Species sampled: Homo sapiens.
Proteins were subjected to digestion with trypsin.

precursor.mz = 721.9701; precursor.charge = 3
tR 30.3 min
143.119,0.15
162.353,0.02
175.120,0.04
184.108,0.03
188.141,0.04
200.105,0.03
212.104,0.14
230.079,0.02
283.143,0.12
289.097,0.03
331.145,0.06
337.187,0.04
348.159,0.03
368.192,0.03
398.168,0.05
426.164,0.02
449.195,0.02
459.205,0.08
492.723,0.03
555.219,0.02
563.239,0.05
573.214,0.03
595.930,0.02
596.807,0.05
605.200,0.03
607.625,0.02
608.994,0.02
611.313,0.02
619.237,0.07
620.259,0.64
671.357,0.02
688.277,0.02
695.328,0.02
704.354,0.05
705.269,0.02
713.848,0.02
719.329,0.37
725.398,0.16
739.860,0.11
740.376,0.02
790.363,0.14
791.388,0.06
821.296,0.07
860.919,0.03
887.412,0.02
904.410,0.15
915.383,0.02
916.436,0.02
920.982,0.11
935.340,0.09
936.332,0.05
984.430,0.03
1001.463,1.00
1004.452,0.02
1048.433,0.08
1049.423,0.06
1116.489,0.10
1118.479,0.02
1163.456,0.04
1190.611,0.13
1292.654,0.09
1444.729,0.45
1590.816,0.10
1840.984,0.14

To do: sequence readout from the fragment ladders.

Precursor m/z 721.9701, charge 3+, neutral mass 2162.888 Da.

We read the y series from the C-terminus, starting from water plus a proton (19.018):
y1 175.120: +156.102 = R
y3 449.195: +274.075 = a gap, perhaps C(+57.02) + N
y4 563.239: +114.044 = N
y5 620.259: +57.020 = G
y6 719.329: +99.070 = V
y7 790.363: +71.034 = A
y8 904.410: +114.047 = N
y9 1001.463: +97.053 = P
y10 1116.489: +115.026 = D
MH+ exceeds the last y ion by 1047.41, corresponding to a gap that this step does not resolve

The b series is read from the N-terminus and starts from a proton (1.007):
b 331.145: +330.138 = a gap that this step does not resolve
b 459.205: +128.060 = Q
b 619.237: +160.032 = C(+57.02)
b 821.296: +202.059 = a gap, perhaps A + M, or D + S
b 935.340: +114.044 = N
b 1048.433: +113.093 = L/I
b 1163.456: +115.023 = D

What the steps support is [330.138 Da]QC[Carbamidomethyl][202.059 Da]NLDPNAVGN[274.075 Da]R; they leave the rest open. I and L are not distinguished.

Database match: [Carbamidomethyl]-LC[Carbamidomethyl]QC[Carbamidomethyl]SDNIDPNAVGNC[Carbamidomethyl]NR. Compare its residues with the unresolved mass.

[Carbamidomethyl]-LC[Carbamidomethyl] accounts for the 330.138 gap (calc. 330.136).
SD accounts for the 202.059 gap (calc. 202.059).
C[Carbamidomethyl]N accounts for the 274.075 gap (calc. 274.074).
Whole peptide: calculated 2162.889 Da, measured 2162.888.

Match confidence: 90%
Fragment matches: 175.120 -> y1, 449.195 -> y3, 563.239 -> y4, 620.259 -> y5, 719.329 -> y6, 790.363 -> y7, 904.410 -> y8, 1001.463 -> y9, 1116.489 -> y10, 331.145 -> b2, 459.205 -> b3, 619.237 -> b4, 821.296 -> b6, 935.340 -> b7, 1048.433 -> b8, 1163.456 -> b9, 984.430 -> y9-NH3, 492.723 -> y9-NH3 2+, 143.119 -> a1, 184.108 -> internal PN-CO, 212.104 -> internal PN, 230.079 -> internal DN, 283.143 -> internal PNA, 289.097 -> internal C[Carbamidomethyl]Q, 398.168 -> internal DPNA